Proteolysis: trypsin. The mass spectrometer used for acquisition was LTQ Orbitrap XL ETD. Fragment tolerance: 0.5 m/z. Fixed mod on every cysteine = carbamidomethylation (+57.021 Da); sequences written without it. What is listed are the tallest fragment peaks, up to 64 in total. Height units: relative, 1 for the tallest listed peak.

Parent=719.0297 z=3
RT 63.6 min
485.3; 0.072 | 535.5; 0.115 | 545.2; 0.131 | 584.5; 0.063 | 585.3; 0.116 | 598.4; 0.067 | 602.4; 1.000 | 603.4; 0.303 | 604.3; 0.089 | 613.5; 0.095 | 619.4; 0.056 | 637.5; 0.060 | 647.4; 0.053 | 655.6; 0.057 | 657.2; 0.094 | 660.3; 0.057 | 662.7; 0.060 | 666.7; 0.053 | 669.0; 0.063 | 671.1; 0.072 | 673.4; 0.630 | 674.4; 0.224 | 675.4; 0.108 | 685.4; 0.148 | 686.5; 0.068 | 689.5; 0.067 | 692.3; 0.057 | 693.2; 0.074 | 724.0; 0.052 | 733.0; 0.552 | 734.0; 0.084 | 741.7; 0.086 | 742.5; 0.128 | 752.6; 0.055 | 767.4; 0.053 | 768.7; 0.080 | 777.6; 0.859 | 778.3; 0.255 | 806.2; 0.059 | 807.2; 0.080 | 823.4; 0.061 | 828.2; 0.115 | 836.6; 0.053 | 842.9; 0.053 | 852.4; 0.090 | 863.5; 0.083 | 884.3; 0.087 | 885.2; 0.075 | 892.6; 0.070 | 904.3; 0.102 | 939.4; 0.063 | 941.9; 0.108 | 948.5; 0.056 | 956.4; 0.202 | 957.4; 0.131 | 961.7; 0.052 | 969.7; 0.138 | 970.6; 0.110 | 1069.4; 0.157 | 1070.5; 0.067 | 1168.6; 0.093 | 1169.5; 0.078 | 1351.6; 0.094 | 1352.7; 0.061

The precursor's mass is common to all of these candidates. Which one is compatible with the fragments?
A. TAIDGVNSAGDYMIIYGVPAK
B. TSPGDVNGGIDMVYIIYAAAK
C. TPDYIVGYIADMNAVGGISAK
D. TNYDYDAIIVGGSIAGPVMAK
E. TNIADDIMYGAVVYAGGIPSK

Select D (TNYDYDAIIVGGSIAGPVMAK). How many b and y ions match? 2 for A, 3 for B, 2 for C, 10 for D and 1 for E.

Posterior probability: 99%
Ion assignments:
485.3 y11-H2O^2+
545.2 y5
602.4 y6
603.4 y6 M+1
613.5 b11^2+
657.2 b5
673.4 y7
674.4 y7 M+1
685.4 b13^2+
692.3 y15^2+
733.0 b14-H2O^2+
777.6 b15^2+
904.3 b18^2+
939.4 b8-NH3
956.4 b8
957.4 b8 M+1
969.7 b19^2+
1069.4 b9
1070.5 b9 M+1
1168.6 b10
1169.5 b10 M+1
1351.6 b13-H2O
1352.7 b13-H2O M+1